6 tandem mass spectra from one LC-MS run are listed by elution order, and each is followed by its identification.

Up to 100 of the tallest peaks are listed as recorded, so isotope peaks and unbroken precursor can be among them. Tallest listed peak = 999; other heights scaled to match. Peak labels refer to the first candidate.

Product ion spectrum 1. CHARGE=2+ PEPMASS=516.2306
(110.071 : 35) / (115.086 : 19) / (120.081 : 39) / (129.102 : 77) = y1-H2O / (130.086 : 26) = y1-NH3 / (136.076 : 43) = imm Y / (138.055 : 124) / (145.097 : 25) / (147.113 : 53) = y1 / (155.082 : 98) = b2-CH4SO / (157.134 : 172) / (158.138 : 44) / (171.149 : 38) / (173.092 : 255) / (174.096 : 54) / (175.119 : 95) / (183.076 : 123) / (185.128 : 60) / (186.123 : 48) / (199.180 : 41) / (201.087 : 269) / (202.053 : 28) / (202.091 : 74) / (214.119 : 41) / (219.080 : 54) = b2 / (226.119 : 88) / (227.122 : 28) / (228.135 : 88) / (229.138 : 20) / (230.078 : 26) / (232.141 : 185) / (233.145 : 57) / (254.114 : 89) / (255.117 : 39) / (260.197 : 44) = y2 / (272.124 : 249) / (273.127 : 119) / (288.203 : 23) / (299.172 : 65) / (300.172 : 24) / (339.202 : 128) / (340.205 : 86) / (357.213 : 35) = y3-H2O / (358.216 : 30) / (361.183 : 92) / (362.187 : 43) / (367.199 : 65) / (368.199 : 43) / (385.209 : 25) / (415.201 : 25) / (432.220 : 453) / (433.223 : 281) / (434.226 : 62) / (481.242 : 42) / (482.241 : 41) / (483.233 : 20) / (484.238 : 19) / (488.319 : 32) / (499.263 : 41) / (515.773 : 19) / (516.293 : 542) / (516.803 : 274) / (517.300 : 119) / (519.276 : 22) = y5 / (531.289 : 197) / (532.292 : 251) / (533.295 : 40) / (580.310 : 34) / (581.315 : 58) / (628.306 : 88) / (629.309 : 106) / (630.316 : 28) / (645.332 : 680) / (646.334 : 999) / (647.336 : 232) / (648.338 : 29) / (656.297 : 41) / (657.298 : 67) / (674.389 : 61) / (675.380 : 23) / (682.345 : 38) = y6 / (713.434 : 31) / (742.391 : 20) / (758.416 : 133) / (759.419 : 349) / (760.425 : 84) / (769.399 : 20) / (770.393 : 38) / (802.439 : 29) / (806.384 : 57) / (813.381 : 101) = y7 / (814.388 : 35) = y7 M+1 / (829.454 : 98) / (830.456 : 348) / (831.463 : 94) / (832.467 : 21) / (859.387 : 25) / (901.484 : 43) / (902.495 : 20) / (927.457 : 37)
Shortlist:
- AM(ox)MYSGDLK | fairly confident, 90%
Modifications: oxidation on M2
Likely also present: EAAINVAEGR (2+), giving y1 = 175.12, b2 = 201.09, y2 = 232.14, b3 = 272.12, y3 = 361.18, b4 = 385.21, y4 = 432.22, y5 = 531.29, y6 = 645.33, y7 = 758.42, y8 = 829.45

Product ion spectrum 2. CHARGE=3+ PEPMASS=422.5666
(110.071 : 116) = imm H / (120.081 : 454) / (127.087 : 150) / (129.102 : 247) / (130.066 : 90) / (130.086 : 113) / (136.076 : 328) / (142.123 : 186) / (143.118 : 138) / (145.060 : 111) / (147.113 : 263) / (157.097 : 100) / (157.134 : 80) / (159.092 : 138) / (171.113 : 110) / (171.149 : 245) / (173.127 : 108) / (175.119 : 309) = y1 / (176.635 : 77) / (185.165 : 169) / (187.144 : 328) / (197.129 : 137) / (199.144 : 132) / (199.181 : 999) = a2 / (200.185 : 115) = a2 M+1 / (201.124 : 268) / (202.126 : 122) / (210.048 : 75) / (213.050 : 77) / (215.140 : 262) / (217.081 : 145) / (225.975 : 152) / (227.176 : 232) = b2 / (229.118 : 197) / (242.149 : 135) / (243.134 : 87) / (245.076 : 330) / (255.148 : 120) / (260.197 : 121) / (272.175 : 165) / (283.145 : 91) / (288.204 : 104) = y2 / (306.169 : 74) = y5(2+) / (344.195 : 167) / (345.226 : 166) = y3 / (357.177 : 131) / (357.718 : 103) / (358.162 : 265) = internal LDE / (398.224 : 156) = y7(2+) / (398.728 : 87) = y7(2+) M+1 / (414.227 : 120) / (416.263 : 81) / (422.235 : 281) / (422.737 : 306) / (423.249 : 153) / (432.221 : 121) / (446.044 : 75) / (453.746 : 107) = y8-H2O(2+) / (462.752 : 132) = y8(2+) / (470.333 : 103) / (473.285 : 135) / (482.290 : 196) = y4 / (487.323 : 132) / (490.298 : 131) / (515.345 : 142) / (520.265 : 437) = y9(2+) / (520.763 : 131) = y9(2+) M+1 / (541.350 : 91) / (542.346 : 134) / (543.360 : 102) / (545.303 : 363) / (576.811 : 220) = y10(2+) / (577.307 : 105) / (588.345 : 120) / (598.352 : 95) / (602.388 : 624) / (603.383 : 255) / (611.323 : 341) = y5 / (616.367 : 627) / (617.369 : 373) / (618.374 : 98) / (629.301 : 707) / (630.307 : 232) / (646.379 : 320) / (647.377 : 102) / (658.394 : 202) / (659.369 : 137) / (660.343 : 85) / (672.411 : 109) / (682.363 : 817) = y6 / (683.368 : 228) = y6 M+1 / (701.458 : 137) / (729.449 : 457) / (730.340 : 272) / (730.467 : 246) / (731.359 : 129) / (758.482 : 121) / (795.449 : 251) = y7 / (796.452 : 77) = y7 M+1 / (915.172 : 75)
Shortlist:
- ILDEIAEHGIR | confident, 99%
Modifications: none

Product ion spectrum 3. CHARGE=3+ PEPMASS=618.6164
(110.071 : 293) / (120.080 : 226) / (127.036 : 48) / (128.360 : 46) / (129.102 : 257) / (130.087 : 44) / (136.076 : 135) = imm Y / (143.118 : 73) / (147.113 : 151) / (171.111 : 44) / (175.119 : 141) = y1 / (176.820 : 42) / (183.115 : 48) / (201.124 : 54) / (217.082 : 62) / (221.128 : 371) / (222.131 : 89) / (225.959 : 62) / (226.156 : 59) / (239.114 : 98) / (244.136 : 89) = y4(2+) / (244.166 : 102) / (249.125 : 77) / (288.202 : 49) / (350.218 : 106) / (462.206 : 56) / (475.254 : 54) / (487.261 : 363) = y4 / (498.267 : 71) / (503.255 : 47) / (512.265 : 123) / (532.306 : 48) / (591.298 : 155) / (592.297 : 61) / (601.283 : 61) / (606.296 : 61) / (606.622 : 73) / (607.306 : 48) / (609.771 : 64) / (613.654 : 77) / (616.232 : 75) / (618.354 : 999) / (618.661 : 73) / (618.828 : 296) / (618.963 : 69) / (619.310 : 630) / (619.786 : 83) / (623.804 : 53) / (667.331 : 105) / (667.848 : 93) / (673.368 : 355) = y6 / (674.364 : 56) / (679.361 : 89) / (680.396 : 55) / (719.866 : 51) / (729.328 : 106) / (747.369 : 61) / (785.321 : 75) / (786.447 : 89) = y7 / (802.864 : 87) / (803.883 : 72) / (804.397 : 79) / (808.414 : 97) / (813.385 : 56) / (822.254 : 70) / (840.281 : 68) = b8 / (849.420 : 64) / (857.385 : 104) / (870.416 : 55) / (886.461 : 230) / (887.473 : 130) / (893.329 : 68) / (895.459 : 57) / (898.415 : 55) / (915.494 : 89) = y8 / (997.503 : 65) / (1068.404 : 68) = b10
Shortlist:
- C(cam)GYTGEDGVEISVPQSR | fairly confident, 90%
Modifications: carbamidomethylation on C1

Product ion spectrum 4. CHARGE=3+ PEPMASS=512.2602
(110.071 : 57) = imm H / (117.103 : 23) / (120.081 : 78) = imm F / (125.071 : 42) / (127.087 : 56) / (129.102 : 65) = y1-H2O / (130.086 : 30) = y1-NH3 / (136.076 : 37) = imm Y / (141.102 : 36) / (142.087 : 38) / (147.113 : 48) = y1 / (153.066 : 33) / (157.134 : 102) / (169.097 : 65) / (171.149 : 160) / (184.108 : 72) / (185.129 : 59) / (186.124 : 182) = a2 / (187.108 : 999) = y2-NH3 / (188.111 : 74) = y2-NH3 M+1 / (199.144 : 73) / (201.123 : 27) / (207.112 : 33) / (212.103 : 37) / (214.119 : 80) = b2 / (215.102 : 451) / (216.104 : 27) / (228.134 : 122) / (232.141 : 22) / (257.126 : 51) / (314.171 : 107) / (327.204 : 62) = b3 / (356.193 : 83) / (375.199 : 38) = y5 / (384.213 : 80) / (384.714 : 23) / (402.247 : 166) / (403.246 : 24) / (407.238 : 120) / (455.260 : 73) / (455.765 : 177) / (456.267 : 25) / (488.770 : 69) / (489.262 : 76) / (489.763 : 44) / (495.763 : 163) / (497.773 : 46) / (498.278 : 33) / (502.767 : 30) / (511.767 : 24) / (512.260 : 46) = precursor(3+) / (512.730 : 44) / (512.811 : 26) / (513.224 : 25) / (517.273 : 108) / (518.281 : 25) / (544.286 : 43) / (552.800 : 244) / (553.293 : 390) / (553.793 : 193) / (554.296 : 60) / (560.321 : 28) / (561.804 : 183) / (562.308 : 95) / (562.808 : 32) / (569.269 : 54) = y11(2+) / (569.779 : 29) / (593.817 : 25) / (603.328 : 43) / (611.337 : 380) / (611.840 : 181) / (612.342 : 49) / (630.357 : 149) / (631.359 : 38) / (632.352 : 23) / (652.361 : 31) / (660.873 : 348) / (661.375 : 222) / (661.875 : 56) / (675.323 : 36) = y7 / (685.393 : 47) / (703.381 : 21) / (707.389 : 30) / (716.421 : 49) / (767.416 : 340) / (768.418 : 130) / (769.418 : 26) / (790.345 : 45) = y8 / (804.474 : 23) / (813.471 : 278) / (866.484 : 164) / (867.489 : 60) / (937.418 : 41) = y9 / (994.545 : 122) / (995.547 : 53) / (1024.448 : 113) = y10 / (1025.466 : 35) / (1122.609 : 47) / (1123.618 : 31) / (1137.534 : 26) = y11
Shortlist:
- NVIALSFDYHGGGGK | confident, 99%
Modifications: none
Likely also present: DVVVQQVHIDGLGR (3+), giving b2 = 215.10, y2 = 232.14, b3 = 314.17, y4 = 402.25, y5 = 517.27, y6 = 630.36, y7 = 767.42, y8 = 866.48, y9 = 994.55, y10 = 1122.61

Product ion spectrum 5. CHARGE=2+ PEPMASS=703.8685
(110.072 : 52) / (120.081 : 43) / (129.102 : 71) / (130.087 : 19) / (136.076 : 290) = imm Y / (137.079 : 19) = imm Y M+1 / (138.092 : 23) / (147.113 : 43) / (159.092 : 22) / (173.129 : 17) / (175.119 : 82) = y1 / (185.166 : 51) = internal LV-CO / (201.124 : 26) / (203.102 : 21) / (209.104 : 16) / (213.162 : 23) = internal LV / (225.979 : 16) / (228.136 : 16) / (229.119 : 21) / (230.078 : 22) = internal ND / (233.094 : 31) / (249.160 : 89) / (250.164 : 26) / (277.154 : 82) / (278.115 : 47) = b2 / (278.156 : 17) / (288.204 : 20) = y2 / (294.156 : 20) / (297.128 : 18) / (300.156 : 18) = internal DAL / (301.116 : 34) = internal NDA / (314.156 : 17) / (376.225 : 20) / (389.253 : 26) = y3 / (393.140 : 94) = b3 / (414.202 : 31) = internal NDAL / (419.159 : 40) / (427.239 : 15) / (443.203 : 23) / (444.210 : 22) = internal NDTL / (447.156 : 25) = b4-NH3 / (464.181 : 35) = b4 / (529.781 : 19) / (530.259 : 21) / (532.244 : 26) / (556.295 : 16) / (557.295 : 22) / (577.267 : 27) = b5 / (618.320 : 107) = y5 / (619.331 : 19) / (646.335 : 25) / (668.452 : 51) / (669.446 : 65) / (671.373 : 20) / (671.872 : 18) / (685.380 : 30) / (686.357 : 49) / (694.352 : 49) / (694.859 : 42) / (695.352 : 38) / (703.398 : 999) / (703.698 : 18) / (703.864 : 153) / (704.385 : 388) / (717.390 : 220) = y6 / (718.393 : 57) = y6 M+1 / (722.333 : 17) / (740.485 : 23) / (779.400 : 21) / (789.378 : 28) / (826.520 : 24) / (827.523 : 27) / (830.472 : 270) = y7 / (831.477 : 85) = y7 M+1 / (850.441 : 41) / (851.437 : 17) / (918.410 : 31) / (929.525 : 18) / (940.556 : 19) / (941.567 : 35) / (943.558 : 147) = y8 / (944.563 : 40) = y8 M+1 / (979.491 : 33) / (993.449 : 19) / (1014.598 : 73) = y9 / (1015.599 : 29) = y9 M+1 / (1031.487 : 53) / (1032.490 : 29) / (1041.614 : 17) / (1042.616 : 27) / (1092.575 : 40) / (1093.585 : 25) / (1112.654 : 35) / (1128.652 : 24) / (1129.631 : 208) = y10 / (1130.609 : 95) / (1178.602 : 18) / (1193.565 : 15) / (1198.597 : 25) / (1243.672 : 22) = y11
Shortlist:
- YNDALLVNDTLR | confident, 99%
Modifications: none
Likely also present: LYSTNSAPAVLLR (2+), giving b2 = 277.15, y6 = 668.45, y8 = 826.52, y9 = 940.56, y10 = 1041.61

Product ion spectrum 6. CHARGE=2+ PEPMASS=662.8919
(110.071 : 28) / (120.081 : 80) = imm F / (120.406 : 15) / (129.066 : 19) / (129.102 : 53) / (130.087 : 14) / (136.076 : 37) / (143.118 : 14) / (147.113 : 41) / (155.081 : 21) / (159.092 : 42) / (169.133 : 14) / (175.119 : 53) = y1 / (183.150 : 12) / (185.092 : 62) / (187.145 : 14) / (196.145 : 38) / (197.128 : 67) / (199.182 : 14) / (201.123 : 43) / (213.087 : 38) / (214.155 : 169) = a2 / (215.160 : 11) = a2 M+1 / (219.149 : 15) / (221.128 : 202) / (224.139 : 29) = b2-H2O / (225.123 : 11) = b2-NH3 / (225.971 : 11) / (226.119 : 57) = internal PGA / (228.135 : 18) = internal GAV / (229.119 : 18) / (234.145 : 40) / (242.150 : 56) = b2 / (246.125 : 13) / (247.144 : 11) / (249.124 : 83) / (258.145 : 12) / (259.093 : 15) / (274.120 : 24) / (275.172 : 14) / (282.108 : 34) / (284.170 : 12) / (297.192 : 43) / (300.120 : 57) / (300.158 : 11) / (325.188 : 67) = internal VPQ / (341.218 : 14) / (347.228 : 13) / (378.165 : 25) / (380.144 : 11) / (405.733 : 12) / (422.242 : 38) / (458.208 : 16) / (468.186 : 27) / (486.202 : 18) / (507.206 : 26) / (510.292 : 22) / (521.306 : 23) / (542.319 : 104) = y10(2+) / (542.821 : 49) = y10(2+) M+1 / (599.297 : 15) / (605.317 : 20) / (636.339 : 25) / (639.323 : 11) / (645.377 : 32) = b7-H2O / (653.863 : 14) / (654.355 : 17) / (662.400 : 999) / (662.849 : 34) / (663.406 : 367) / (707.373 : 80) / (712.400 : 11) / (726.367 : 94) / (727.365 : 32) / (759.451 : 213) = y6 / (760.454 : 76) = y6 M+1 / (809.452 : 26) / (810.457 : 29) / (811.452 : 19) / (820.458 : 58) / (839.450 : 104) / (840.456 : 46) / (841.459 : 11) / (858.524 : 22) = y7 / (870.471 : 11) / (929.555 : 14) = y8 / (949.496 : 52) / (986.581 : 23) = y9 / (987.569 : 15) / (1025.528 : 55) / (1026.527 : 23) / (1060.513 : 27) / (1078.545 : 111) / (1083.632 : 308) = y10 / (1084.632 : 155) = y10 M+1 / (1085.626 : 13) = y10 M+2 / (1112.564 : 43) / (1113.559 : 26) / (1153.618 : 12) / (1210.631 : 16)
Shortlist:
- QIPGAVPQFVLR | fairly confident, 95%
Modifications: none
Likely also present: TFEEIADVFQK (2+), giving y1 = 147.11, b2 = 249.12, y2 = 275.17, b3 = 378.17, y3 = 422.24, b4 = 507.21, y4 = 521.31, y5 = 636.34, y6 = 707.37, y7 = 820.46, y8 = 949.50, y9 = 1078.55

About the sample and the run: Species of origin: Scophthalmus maximus. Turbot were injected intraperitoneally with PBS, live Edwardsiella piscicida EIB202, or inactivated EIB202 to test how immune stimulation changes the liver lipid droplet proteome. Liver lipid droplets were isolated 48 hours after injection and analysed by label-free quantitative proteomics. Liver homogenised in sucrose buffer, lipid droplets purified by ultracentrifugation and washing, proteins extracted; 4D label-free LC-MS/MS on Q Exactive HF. The sample: material: liver lipid droplets; time: 48 hours post-injection; treatment: PBS injection (control). Enzyme: trypsin. Instrument: Q Exactive HF; fragmentation: HCD.